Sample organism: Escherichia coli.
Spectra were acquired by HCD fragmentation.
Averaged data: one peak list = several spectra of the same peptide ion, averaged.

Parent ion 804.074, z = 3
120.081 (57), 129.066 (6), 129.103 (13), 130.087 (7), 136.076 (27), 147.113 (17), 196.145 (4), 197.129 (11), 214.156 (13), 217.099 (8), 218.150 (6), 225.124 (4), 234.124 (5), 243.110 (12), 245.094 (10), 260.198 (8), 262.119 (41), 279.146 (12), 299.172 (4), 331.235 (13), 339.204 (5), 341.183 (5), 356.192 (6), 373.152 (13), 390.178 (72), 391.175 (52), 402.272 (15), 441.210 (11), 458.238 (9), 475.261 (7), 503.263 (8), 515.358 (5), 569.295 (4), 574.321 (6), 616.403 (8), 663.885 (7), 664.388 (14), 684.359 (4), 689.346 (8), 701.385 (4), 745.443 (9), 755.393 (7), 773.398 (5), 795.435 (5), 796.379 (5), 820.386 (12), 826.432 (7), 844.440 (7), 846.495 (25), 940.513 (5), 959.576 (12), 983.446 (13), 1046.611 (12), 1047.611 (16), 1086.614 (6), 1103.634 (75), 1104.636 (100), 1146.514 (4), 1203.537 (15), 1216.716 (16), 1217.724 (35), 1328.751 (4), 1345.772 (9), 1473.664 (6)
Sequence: GALIGAAAGAALGGGVGYYMDVQEAK (very likely)
Modified residues: none
Matched intensity: 19%
Backbone bonds with an ion: 10 of 25
Protein match: Probable lipoprotein YiaD (yiaD, P37665)
Location: 62-87
Protein's organism: Escherichia coli
Stretches of unproven order: G1-A2, L3-L12, G13-V16, V22-E24
Ions assigned:
120.081 57 none
129.066 6 b2
129.103 13 y1-H2O
130.087 7 y1-NH3
136.076 27 imm. Y
147.113 17 y1
196.145 4 none
197.129 11 none
214.156 13 a3
217.099 8 none
218.150 6 y2
225.124 4 none
234.124 5 none
243.110 12 none
245.094 10 none
260.198 8 none
262.119 41 none
279.146 12 y5-NH3++
299.172 4 none
331.235 13 none
339.204 5 none
341.183 5 none
356.192 6 none
373.152 13 none
390.178 72 none
391.175 52 none
402.272 15 none
441.210 11 none
458.238 9 none
475.261 7 none
503.263 8 none
515.358 5 none
569.295 4 none
574.321 6 y5
616.403 8 none
663.885 7 none
664.388 14 b9-H2O
684.359 4 none
689.346 8 y6
701.385 4 none
745.443 9 none
755.393 7 none
773.398 5 none
795.435 5 none
796.379 5 none
820.386 12 y7
826.432 7 none
844.440 7 none
846.495 25 none
940.513 5 none
959.576 12 none
983.446 13 y8
1046.611 12 none
1047.611 16 none
1086.614 6 none
1103.634 75 none
1104.636 100 none
1146.514 4 y9
1203.537 15 y10
1216.716 16 none
1217.724 35 none
1328.751 4 none
1345.772 9 none
1473.664 6 y14